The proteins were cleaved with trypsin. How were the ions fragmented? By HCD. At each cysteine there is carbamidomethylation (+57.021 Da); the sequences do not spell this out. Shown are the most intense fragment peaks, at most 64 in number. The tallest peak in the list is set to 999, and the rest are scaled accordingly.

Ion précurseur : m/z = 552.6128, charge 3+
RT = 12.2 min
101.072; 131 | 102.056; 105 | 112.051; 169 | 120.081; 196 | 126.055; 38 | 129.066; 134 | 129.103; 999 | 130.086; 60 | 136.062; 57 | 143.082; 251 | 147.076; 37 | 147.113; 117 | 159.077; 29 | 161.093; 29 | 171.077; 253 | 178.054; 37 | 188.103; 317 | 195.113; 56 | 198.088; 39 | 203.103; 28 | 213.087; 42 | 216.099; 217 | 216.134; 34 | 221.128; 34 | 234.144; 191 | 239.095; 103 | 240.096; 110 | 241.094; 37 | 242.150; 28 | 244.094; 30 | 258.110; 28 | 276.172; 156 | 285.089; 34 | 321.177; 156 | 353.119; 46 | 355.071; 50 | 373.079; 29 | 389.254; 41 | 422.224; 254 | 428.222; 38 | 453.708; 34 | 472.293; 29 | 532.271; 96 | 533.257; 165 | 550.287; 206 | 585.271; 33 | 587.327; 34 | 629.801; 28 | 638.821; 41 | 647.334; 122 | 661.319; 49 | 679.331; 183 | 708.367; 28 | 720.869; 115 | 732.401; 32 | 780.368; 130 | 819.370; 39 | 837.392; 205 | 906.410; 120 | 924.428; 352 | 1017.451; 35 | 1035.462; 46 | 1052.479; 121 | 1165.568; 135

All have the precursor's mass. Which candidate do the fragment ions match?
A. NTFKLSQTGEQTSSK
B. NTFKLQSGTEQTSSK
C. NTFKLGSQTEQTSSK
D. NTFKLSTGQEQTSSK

B

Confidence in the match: almost certain
What each peak is: 129.103 y1-H2O | 924.428 y9 | 188.103 a2 | 422.224 y4 | 216.099 b2 | 550.287 y5 | 837.392 y8 | 120.081 Imm-F | 234.144 y2 | 679.331 y6 | 533.257 y5-NH3 | 276.172 internal FK | 321.177 y3 | 1165.568 y11 | 101.072 Imm-Q | 780.368 y7 | 647.334 y12^2+ | 1052.479 y10 | 906.410 y9-H2O | 147.113 y1 | 720.869 y13^2+ | 240.096 internal EQ-H2O | 102.056 Imm-E | 532.271 y5-H2O | 130.086 y1-NH3 | 661.319 y6-H2O | 1035.462 y10-NH3 | 638.821 y12-NH3^2+ | 389.254 internal FKL | 819.370 y8-H2O | 198.088 b2-H2O | 453.708 y9-H2O^2+ | 216.134 y2-H2O | 587.327 b5-NH3 | 732.401 b6 | 161.093 y3^2+ | 159.077 internal GT | 258.110 internal EQ | 203.103 y4-NH3^2+ | 242.150 internal LQ